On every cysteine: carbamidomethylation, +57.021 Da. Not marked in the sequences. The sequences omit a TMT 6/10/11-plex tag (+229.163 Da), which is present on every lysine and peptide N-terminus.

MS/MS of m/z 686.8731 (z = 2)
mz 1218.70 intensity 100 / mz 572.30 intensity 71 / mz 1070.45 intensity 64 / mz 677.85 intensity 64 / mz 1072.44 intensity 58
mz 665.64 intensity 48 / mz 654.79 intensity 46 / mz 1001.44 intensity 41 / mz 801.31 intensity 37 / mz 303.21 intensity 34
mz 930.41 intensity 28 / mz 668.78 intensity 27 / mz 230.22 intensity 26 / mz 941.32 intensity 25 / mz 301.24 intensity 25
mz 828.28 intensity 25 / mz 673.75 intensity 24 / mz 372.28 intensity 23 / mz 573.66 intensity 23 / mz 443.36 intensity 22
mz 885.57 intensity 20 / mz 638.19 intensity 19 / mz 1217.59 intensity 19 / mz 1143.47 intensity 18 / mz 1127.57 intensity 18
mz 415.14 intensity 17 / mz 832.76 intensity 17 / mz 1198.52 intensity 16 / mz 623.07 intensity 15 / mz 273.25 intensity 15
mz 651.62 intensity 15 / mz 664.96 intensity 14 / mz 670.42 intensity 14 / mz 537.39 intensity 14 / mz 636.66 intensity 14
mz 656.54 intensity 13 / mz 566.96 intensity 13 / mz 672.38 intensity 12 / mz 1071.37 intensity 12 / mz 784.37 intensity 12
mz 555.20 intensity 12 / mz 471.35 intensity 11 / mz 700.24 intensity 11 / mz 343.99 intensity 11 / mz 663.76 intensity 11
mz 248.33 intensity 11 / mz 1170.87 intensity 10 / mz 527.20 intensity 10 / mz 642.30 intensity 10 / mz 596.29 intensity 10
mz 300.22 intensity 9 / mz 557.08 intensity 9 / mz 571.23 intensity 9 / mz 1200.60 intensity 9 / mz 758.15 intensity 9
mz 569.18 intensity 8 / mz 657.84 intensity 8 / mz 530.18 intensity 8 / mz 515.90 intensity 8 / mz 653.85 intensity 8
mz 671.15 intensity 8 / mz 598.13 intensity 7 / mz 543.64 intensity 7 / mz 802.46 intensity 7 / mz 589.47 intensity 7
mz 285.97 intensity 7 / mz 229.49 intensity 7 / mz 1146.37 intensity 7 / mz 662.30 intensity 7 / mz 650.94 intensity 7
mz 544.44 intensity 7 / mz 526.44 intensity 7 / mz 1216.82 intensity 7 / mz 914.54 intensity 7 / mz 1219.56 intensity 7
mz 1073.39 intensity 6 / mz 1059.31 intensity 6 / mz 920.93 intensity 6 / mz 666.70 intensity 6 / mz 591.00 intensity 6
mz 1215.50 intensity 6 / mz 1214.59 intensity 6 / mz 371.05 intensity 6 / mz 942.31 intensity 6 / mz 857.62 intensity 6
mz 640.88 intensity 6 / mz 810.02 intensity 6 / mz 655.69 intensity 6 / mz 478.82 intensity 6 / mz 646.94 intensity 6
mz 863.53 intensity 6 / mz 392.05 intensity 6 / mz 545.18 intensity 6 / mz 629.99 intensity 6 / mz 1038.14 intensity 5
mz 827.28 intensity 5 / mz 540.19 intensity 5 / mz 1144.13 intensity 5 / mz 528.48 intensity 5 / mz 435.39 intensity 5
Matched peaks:
ion	m/z
y3 +GAR	303.21
y5 +LE	545.18
y7 +QQ	801.31
y8 +E	930.41
y9 +A	1001.44
y10 +A	1072.44
b1 +A	301.24
b2 +A	372.28
b3 +A	443.36
b4 +E	572.30
b5 +Q	700.24
b6 +Q	828.28
b7 +L	941.32
b8 +E	1070.45
b9 +G	1127.57
b10 +A	1198.52
y7-NH3	784.37
a1 or y5(2+)	273.25
a3 or y4-NH3	415.14
precursor-H2O(2+)	677.85
y7 M+1	802.46
b7 M+1	942.31
b8 M+1	1071.37
y10 M+1	1073.39
Suggested sequence: AAAEQQLEGAR
Match confidence: 0.99
Also possible: none
Chemical formula: C54[13C]4H98N17[15N]O20; Theoretical neutral mass: 1371.7309 Da; Explained intensity: 41%; Bonds covered: 10 of 10; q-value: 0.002; Stretches of unproven order: none

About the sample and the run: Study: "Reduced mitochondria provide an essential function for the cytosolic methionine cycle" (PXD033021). The sample under study is from Paratrimastix pyriformis. Sample details: material: cells; tmt channels: differential centrifugation subcellular fractions (LOPIT). Proteins were subjected to digestion with trypsin. Spectra from Orbitrap Fusion, fragmentation method CID. Fragment tolerance: 0.5 m/z.